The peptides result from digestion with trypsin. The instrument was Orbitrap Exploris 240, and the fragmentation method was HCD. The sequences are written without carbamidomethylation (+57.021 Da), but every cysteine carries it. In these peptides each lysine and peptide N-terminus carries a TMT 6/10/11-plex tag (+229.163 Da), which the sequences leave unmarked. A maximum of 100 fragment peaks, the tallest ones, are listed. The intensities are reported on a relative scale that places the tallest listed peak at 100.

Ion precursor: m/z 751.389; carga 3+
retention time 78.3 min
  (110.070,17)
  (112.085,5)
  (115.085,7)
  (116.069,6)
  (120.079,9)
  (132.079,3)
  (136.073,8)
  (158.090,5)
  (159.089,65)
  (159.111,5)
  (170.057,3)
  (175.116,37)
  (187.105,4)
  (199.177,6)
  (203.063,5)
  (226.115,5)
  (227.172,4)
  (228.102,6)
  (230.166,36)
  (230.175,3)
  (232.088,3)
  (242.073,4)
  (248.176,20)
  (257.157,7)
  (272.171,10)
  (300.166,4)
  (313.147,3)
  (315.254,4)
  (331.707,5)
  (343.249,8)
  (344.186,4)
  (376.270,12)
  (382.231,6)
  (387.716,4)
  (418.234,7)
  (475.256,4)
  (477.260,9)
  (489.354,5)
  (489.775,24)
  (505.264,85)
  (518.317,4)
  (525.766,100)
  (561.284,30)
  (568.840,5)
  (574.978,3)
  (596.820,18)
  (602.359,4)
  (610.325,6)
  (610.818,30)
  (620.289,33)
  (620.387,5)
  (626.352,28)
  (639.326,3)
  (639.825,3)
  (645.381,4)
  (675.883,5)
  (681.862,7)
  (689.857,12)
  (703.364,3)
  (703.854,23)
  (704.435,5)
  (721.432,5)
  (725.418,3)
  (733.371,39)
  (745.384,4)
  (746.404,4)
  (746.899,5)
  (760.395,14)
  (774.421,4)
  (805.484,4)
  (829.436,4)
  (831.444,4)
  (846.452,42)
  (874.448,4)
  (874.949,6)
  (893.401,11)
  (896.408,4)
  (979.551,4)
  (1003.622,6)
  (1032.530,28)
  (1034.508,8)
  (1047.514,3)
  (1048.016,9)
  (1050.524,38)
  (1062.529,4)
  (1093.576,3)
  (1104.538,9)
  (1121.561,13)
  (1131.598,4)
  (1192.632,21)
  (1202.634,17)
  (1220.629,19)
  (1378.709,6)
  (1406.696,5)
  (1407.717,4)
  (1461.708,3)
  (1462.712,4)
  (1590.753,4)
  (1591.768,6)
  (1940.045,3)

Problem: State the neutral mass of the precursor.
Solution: Take the m/z, subtract 1.00728, multiply what remains by 3, and you get 2251.145 Da.

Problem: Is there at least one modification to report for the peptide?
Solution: No reportable modification.

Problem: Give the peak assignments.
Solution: 175.116: y1 +R; 418.234: y4 +GSV; 505.264: y5 +S; 620.289: y6 +D; 733.371: y7 +L; 846.452: y8 +L; 1032.530: y9 +W; 1131.598: y10 +V; 1202.634: y11 +A; 1461.708: y14 +GSD; 1590.753: y15 +E; 343.249: b1 +L; 331.707: b3^2 +YR; 1050.524: b7; 525.766: b7^2; 1121.561: b8 +A; 561.284: b8^2; 1220.629: b9 +V; 610.818: b9^2; 1406.696: b10 +W; 703.854: b10^2; 760.395: b11^2 +L; 874.448: b13^2 +LD; 158.090: y1-NH3; 257.157: y2-NH3; 344.186: y3-NH3; 645.381: b3-NH3; 774.421: b4-NH3; 387.716: b4-NH3^2; 831.444: b5-NH3; 1104.538: b8-NH3; 315.254: a1; 1192.632: a9; 1378.709: a10; 745.384: prec-H2O^3; 159.111: SV-CO internal; 187.105: SV internal; 199.177: LL-CO internal; 203.063: SD internal; 227.172: LL internal; 232.088: SGS internal; 272.171: WL-CO internal; 300.166: WL internal; 112.085: imm. R-NH3; 136.073: imm. Y; 159.089: imm. W; 230.166: tag ion; 874.949: b13^2 13C; 1462.712: y14 13C; 1591.768: y15 13C

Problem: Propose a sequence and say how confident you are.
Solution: LYREGSDAVWLLDSGSVR 0.99

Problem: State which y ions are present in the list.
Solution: y1, y4, y5, y6, y7, y8, y9, y10, y11, y14 and y15.

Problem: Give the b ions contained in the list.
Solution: b1, b3, b7, b8, b9, b10, b11 and b13.

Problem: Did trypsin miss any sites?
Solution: 1, after R3.